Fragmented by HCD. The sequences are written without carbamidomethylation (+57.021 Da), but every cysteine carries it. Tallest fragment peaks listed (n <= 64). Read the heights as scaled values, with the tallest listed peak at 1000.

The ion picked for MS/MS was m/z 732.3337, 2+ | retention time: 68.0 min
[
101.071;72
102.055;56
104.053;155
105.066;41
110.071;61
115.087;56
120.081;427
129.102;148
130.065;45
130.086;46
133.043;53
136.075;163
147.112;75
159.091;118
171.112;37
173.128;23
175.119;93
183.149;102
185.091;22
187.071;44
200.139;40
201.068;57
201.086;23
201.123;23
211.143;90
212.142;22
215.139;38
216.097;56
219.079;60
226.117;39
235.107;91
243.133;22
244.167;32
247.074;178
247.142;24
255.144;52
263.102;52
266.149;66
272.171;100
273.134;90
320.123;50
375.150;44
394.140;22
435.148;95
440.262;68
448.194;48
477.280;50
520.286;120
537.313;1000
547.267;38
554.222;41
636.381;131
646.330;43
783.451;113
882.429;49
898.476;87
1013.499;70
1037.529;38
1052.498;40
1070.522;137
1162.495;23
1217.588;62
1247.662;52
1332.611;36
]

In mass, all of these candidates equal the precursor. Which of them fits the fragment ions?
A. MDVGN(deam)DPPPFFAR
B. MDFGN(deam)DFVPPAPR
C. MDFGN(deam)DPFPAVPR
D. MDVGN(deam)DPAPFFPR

B, MDFGN(deam)DFVPPAPR.

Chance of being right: 99%
Interpreted peaks: 104.05 (imm(M)), 120.08 (imm(F)), 175.12 (y1), 219.08 (a2), 235.11 (int. DF-28), 247.07 (b2), 247.14 (int. FV), 255.14 (y2-17), 263.10 (int. DF), 266.15 (int. PPA), 272.17 (y2), 320.12 (int. DFG), 394.14 (b3), 435.15 (int. DFGN(deam)), 440.26 (y4), 520.29 (y5-17), 537.31 (y5), 636.38 (y6), 783.45 (y7), 898.48 (y8), 1013.50 (y9), 1070.52 (y10), 1217.59 (y11), 1332.61 (y12)